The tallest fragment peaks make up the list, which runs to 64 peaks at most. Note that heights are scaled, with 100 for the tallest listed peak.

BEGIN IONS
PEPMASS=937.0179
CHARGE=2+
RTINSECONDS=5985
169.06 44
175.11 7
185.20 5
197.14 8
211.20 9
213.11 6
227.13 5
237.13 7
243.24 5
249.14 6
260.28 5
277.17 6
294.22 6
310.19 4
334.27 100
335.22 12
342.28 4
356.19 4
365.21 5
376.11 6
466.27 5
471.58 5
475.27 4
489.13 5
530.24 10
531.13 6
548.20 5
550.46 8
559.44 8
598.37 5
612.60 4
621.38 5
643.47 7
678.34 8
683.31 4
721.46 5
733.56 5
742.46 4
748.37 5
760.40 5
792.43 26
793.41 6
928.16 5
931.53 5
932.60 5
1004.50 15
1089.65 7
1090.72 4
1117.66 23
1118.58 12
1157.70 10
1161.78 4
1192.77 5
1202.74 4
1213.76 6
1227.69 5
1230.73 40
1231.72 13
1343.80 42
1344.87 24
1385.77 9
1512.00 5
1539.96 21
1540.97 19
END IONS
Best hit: HIADLAGNPDLILPVPAF (confidence 99%)
Modifications: none | Elemental formula: C88H137N21O24 | Error: +3.6 ppm | Explained intensity: 61% | Backbone bonds with an ion: 10 of 17 | Neutral mass: 1872.021 Da | Cleavage: one end was not made by the enzyme
Annotated peaks: 334.27: y3, 1343.80: b13, 1230.73: b12, 792.43: b8, 1344.87: b13 iso1, 1117.66: b11, 1539.96: b15, 1540.97: b15 iso1, 1004.50: b10, 1231.72: b12 iso1, 1118.58: b11 iso1, 530.24: y5, 678.34: b7, 550.46: b5, 1089.65: a11, 643.47: y6, 237.13: y2, 793.41: b8 iso1, 1213.76: b12-17, 294.22: a3, 621.38: b6, 928.16: precursor-18^2+, 1512.00: a15, 1202.74: a12

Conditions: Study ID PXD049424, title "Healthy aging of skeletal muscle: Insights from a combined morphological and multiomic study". Species of origin: Homo sapiens. The proteins had been digested by trypsin. Run on Orbitrap Fusion Lumos, fragmented with HCD. Fragment m/z values are accurate only to about 0.5.